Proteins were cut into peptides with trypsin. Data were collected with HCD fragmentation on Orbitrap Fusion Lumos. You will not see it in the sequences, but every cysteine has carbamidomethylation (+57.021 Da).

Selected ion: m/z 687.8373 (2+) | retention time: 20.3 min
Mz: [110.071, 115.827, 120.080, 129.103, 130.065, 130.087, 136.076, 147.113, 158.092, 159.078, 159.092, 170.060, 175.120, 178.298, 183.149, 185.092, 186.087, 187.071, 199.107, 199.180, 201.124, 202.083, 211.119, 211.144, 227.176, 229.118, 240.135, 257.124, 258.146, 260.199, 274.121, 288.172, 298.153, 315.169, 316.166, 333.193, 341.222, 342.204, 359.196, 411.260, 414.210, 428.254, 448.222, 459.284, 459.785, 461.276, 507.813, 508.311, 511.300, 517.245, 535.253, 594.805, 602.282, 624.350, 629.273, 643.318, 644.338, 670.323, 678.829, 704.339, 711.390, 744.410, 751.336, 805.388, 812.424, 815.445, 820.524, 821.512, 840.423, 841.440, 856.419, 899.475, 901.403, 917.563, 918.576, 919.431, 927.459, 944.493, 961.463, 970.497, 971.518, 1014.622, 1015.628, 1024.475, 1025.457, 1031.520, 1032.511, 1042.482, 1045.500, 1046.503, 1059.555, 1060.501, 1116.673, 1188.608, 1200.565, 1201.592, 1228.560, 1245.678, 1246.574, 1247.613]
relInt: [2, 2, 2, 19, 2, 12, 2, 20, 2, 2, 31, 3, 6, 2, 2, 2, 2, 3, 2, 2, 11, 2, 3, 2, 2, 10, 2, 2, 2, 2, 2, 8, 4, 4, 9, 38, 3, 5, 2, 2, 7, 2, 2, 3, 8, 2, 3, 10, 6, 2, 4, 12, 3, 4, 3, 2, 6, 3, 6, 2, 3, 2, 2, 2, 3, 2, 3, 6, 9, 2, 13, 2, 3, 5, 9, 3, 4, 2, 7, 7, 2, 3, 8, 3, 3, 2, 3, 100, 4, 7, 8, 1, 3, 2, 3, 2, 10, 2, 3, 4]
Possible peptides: {"GEARPLSESDWK": "99%"}
Modifications: none
Calculated mass: 1373.6575 Da
Explained intensity: 58%
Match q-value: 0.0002
Order not shown by the fragments: G1-E2, A3-R4, P5-L6
Fragment assignments:
y1-H2O: 129.103
y1-NH3: 130.087
y1: 147.113
a2: 159.078
imm W: 159.092
int. PL-CO: 183.149
b2: 187.071
int. LS: 201.124
int. PL: 211.144
y2-NH3: 316.166
y2: 333.193
b4: 414.210
y3: 448.222
y4-H2O: 517.245
y4: 535.253
y10++: 594.805
b6: 624.350
parent-H2O++: 678.829
b7: 711.390
y6: 751.336
a8: 812.424
b8: 840.423
b9: 927.459
y8: 961.463
b10-H2O: 1024.475
b10-NH3: 1025.457
b10: 1042.482
y10: 1188.608
a11: 1200.565
b11: 1228.560